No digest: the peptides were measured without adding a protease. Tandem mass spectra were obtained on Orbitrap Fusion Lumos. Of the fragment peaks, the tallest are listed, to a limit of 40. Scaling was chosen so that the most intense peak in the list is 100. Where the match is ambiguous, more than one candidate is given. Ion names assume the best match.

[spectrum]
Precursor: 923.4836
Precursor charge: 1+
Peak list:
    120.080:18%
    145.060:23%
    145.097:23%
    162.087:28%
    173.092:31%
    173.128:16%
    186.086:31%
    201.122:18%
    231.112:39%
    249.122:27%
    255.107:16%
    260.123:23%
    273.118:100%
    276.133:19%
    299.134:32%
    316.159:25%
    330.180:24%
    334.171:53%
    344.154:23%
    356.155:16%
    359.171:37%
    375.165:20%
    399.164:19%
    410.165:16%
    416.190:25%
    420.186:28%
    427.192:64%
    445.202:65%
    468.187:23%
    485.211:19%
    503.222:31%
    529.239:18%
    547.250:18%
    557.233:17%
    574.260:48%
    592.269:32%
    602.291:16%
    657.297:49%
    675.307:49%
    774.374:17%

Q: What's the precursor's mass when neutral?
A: 922.476 Da = 1 × (m/z − 1.00728).

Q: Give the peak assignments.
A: F immonium (120.080), a2 (145.097), b2 (173.092), int SGQ-H2O (255.107), b3 (260.123), int SGQ (273.118), b4-H2O (299.134), int ASGQ (344.154), int SGQF (420.186), b5-H2O (427.192), b5 (445.202), b6-H2O (574.260), b6 (592.269), b7-H2O (675.307), b8-H2O (774.374)

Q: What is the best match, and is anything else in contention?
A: TASGQFTVL, 98%